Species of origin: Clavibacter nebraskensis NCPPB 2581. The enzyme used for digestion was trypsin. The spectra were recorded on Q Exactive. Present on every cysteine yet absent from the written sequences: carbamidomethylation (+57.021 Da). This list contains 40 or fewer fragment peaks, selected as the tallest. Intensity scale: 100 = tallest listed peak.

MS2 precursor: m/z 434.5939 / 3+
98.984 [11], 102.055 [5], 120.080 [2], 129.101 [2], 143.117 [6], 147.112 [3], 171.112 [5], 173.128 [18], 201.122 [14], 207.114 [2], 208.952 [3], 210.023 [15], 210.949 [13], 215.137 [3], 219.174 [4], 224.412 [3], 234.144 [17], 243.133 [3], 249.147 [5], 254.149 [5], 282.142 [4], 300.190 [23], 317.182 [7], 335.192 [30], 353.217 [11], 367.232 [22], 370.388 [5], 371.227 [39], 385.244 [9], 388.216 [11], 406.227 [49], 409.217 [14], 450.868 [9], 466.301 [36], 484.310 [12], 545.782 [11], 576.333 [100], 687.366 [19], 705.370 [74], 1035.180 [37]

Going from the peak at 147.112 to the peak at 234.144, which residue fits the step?
Spacing 87.032 -> serine (S), residue mass 87.032.

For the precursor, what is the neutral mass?
Taking the proton mass 1.00728 off the m/z and then multiplying by 3 gives 1300.760 Da.

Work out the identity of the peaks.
[(102.055, "imm(E)"), (129.101, "y1-H2O"), (143.117, "int(VA-CO)"), (147.112, "y1"), (171.112, "int(VA)"), (173.128, "a2"), (201.122, "b2"), (215.137, "int(LE-CO)"), (234.144, "y2"), (243.133, "int(LE)"), (300.190, "b3"), (317.182, "y3-H2O"), (335.192, "y3"), (353.217, "b4-H2O"), (371.227, "b4"), (388.216, "y4-H2O"), (406.227, "y4"), (466.301, "b5-H2O"), (484.310, "b5"), (576.333, "y6"), (687.366, "y7-H2O"), (705.370, "y7")]

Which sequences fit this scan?
1) TVVALLEGIATSK (99%)

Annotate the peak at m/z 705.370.
The signal at m/z 705.370 is annotated y7: the last 7 residues (EGIATSK), charge 1+.

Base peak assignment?
That's y6 at m/z 576.333, in other words the last 6 residues (GIATSK), charge 1+.

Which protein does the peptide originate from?
Large ribosomal subunit protein uL4 (rplD, A0AAI8ZK86), residues 142 to 154.